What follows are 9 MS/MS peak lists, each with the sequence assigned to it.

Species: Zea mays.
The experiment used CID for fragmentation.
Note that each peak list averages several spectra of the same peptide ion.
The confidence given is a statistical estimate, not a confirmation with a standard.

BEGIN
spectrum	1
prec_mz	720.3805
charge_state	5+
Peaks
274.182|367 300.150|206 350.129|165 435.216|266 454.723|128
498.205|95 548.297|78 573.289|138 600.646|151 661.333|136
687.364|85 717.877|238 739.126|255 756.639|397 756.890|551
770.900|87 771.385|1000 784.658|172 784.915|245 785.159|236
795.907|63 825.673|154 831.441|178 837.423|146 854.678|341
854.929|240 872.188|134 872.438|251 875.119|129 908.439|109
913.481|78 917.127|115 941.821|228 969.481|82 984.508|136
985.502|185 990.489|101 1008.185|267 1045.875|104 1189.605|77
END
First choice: LADYIAESLLDHLMTIHNLLASALAHPTSPDVR
Confidence: 90%
PTMs: none
Annotation: {"771.385": "y7", "274.182": "y2", "1008.185": "y28+++", "717.877": "y14++", "300.150": "b3", "831.441": "y16++", "350.129": "int(ADY)", "573.289": "y5", "661.333": "y13++", "984.508": "y27+++", "454.723": "y8++", "908.439": "y8", "1045.875": "y29+++", "498.205": "int(PTSPD)"}

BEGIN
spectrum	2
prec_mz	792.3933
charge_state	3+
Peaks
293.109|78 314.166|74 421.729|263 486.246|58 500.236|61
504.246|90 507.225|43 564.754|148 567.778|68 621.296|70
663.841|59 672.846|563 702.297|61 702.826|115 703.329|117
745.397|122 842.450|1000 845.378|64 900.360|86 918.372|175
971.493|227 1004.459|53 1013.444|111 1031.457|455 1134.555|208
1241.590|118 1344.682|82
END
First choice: IEAWN[+0.9840]SDTLPIYEPGLDDVVK
Confidence: 90%
PTMs: deamidation on N5
Annotation: {"842.450": "y8", "672.846": "y12++", "1031.457": "b9", "421.729": "y8++", "971.493": "y9", "1134.555": "y10", "918.372": "b8", "745.397": "y7", "1241.590": "b11", "1013.444": "b9-H2O", "900.360": "b8-H2O", "1344.682": "y12", "293.109": "int(YE)", "314.166": "b3", "567.778": "y10++", "702.297": "b6", "500.236": "b4", "663.841": "y12-H2O++", "486.246": "y9++"}

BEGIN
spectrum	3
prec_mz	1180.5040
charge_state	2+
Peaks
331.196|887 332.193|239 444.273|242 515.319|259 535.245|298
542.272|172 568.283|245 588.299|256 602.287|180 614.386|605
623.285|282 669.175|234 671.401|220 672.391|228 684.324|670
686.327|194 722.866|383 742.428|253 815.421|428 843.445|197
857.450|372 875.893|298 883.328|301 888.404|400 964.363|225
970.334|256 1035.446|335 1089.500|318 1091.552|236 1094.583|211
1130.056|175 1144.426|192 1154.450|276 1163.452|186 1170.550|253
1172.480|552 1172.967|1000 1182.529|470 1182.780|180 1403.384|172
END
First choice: LDNNLNDDDDEDDDAGVALPSK
Confidence: 90%
PTMs: none
Annotation: {"331.196": "y3", "684.324": "b6", "614.386": "y6", "857.450": "y9", "535.245": "y11-H2O++", "515.319": "y5", "742.428": "y8", "444.273": "y4", "671.401": "y7", "1144.426": "b10"}

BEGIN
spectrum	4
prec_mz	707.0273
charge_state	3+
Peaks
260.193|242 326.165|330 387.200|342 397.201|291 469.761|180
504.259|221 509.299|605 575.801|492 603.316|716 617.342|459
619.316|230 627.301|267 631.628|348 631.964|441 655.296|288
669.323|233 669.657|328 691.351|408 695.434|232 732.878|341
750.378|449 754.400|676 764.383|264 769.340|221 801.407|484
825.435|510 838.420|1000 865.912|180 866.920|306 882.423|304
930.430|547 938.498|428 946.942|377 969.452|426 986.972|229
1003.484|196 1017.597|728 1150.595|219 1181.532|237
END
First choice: ILC[+57.0215]MHGGLSPDLAHLDEIK
Confidence: 99%
PTMs: carbamidomethylation on C3
Annotation: {"754.400": "y6", "930.430": "b17++", "825.435": "y7", "575.801": "y10++", "801.407": "y15++", "617.342": "y5", "631.964": "y17+++ isotope", "969.452": "b9", "946.942": "y17++", "631.628": "y17+++", "387.200": "b3", "732.878": "y14++", "326.165": "int(PDL)", "669.657": "y18+++ isotope", "866.920": "y16++", "882.423": "b8", "397.201": "int(PDLA)", "655.296": "b5", "627.301": "a5", "260.193": "y2", "1181.532": "b11", "669.323": "y18+++", "619.316": "y11++", "986.972": "b18++", "504.259": "y4", "769.340": "b7", "1150.595": "y10", "1003.484": "y18++", "469.761": "y8++", "865.912": "b16++"}

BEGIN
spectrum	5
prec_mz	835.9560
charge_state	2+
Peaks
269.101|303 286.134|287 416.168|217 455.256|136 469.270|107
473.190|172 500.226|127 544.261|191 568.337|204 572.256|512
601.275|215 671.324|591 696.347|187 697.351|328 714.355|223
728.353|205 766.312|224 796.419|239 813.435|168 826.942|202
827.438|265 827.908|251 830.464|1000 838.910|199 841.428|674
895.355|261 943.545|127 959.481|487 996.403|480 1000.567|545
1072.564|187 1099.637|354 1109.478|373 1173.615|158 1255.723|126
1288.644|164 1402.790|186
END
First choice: HMFGVVGIPVTSLASR
Confidence: 90%
PTMs: none
Annotation: {"830.464": "y8", "841.428": "b8", "671.324": "b6", "1000.567": "y10", "572.256": "b5", "1099.637": "y11", "269.101": "b2", "827.438": "prec-NH3++", "416.168": "b3", "728.353": "b7", "826.942": "prec-H2O++", "544.261": "a5", "1402.790": "y14", "473.190": "b4", "813.435": "y8-NH3", "943.545": "y9", "1255.723": "y13"}

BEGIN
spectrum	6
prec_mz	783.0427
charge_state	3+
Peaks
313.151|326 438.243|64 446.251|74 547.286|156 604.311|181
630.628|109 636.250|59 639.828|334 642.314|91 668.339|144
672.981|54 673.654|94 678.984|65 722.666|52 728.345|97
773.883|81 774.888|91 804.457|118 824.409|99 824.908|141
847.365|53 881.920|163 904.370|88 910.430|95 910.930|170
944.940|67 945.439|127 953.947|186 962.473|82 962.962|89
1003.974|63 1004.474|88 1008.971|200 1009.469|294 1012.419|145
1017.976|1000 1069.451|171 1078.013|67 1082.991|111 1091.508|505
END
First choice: KHTAPGVLSMANAGPNTN[+0.9840]GSQFF
Confidence: 95%
PTMs: deamidation on N18
Annotation: {"1017.976": "b21++", "1091.508": "b22++", "639.828": "b13++", "313.151": "y2", "1009.469": "b21-NH3++", "1008.971": "b21-H2O++", "953.947": "b20++", "604.311": "b12++", "1069.451": "y10", "910.930": "b19++ isotope", "881.920": "b18++", "547.286": "b11++", "1012.419": "y9", "668.339": "b14++", "824.908": "b17++ isotope", "945.439": "b20-NH3++", "804.457": "b8", "1082.991": "b22-NH3++", "824.409": "b17++", "910.430": "b19++", "773.883": "b16++", "446.251": "b9++", "944.940": "b20-H2O++", "438.243": "b4"}

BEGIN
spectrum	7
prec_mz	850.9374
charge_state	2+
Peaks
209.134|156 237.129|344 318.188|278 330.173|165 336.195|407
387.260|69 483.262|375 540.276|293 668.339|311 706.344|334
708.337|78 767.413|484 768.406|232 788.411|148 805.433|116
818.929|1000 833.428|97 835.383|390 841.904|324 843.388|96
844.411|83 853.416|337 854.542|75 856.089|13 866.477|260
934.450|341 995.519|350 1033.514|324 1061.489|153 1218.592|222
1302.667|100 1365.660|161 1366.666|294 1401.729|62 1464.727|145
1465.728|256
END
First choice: HVVFGQVVEGM[+15.9949]DVVK[+42.0106]
Confidence: 99%
PTMs: oxidation on M11 and acetylation on K15
Protein match: Peptidyl-prolyl cis-trans isomerase (CYP, P21569)
Protein positions: 133-147
Taxon: Zea mays
Annotation: {"818.929": "prec-CH4SO++", "767.413": "b7", "336.195": "b3", "835.383": "y7", "483.262": "b4", "995.519": "b9", "237.129": "b2", "934.450": "y8", "706.344": "y6", "841.904": "prec-H2O++", "1033.514": "y9", "668.339": "b6", "540.276": "b5", "318.188": "b3-H2O", "866.477": "b8", "1465.728": "y13 isotope", "768.406": "b7 isotope", "1218.592": "y11", "1365.660": "y12", "209.134": "a2", "1464.727": "y13", "387.260": "y3"}

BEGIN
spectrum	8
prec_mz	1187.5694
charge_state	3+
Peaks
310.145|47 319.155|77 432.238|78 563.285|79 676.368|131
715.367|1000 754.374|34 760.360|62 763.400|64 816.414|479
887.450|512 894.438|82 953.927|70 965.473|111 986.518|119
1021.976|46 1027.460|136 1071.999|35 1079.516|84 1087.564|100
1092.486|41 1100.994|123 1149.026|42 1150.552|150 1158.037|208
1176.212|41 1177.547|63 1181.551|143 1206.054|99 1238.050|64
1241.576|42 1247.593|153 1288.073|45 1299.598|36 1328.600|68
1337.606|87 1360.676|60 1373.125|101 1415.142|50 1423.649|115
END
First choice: HTAPGVLSMANAGPNTN[+0.9840]GSQFFIC[+57.0215]TVATPWLDGK
Confidence: 85%
Competing matches: HTAPGVLSMANAGPNTNGSQ[+0.9840]FFIC[+57.0215]TVATPWLDGK (confidence 5%); HTAPGVLSMANAGPN[+0.9840]TNGSQFFIC[+57.0215]TVATPWLDGK (confidence 5%)
PTMs: deamidation on N17 and carbamidomethylation on C24
Annotation (first sequence): {"715.367": "y6", "887.450": "y8", "816.414": "y7", "1247.593": "y11", "1150.552": "b12", "1181.551": "prec-H2O+++", "1027.460": "b21++", "676.368": "b7", "1100.994": "b22++", "986.518": "y9", "1423.649": "b28++", "965.473": "b10", "1373.125": "b27++", "1087.564": "y10", "1206.054": "y22++", "1337.606": "b26++", "1079.516": "b11", "894.438": "b9", "563.285": "b6", "432.238": "y4", "319.155": "y3", "953.927": "b20++", "1328.600": "b26-H2O++", "763.400": "b8", "1177.547": "y21++", "760.360": "b16++", "1360.676": "y12", "1415.142": "b28-NH3++", "310.145": "b3", "1288.073": "b25++", "1241.576": "y23++", "1149.026": "b23-NH3++", "1092.486": "b22-NH3++", "1071.999": "y19++", "754.374": "y13++"}

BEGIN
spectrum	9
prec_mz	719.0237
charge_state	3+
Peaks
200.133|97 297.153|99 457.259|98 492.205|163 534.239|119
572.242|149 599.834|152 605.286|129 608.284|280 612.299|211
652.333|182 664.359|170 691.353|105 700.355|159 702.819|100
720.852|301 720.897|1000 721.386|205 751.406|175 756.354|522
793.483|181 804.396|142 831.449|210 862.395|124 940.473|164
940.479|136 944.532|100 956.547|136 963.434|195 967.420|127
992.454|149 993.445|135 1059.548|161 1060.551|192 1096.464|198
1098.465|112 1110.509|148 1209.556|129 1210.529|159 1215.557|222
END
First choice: HFTDAIALAPDN[+0.9840]HVLYSNR
Confidence: 90%
PTMs: deamidation on N12
Annotation: {"756.354": "b7", "608.284": "y10++", "1215.557": "y10", "652.333": "y5", "751.406": "y6", "700.355": "y12++", "572.242": "b5", "940.479": "b9", "691.353": "y12-H2O++", "702.819": "b13++"}